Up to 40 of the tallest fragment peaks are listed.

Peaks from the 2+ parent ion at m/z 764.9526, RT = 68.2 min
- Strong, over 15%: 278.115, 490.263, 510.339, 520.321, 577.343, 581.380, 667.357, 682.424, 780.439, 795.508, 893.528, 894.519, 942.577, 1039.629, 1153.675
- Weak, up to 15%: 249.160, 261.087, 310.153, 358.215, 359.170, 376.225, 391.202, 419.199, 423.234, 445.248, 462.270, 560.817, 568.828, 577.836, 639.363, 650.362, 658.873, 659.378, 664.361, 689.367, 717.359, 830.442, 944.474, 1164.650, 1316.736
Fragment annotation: [(1039.629, "y9"), (682.424, "y6"), (520.321, "y9^2"), (795.508, "y7"), (942.577, "y8"), (1153.675, "y10"), (278.115, "int YN"), (510.339, "y4"), (577.343, "y10^2"), (490.263, "b4"), (581.380, "y5"), (667.357, "int PFITAH"), (376.225, "b3"), (1316.736, "y11"), (423.234, "int ITAH"), (568.828, "y10-17^2"), (659.378, "y11^2+i"), (462.270, "a4"), (658.873, "y11^2"), (717.359, "b6-17"), (650.362, "y11-17^2"), (359.170, "int NPF"), (358.215, "b3-18"), (310.153, "int TAH"), (830.442, "b7-17")]
Best hit: VLYNPFITAHLIK [almost certain]
Precursor mass error: +6.1 ppm
Bonds covered: 8 of 12
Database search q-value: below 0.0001
Measured neutral mass: 1527.891 Da

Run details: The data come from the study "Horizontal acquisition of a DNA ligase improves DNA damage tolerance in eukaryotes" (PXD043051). This one is from Adineta vaga. Conditions of this sample: material: whole animal soluble protein extract. Digestion protease: trypsin. Measured on timsTOF Pro.